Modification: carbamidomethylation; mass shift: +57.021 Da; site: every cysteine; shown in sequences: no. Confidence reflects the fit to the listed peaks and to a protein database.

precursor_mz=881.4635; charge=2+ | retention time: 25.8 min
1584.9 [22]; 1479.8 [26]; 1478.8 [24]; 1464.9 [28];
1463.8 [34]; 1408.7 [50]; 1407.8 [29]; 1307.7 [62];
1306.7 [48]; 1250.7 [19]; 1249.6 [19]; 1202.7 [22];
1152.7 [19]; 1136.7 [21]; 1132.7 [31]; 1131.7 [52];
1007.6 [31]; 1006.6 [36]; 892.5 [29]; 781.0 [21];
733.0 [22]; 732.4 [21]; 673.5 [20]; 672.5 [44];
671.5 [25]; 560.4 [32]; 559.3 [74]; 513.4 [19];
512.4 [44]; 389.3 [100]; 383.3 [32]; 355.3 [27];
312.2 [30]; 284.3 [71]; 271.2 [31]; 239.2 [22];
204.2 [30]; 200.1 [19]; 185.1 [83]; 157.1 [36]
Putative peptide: AIVATGNENGYLGIGQGK
Reliability: 99%
Formula: C76H124N22O26 | Theoretical neutral mass: 1760.9057 Da | Intensity explained: 55% | Cleavages seen: 11 of 17 | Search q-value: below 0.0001 | From protein: Small ribosomal subunit protein uS5 (Nmar_0399, A9A596) | Protein positions: 111-128 | Species: Nitrosopumilus maritimus | Observed mass: 1760.912 Da | Order not shown by the fragments: A1-I2, N7-E8, G10-Y11, G13-I14, G15-Q16, G17-K18
Peaks accounted for: 157.1 a2; 185.1 b2; 204.2 y2; 284.3 b3; 355.3 b4; 389.3 y4; 513.4 b6; 559.3 y6; 560.4 y6 isotope; 672.5 y7; 673.5 y7 isotope; 892.5 y9; 1006.6 y10; 1249.6 y12; 1250.7 y12 isotope; 1306.7 y13; 1407.8 y14; 1478.8 y15; 1479.8 y15 isotope

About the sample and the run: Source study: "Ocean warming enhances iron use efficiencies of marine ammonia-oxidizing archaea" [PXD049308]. In terms of species, the sample is from Nitrosopumilus maritimus SCM1. Experimental condition: strain: SCM1; material: whole cells; medium: trace metal clean medium with 1 mM ammonia. Proteins were subjected to digestion with trypsin. Instrument for these spectra: Orbitrap Fusion. Fragments were measured at unit resolution, so match them within 0.5 m/z.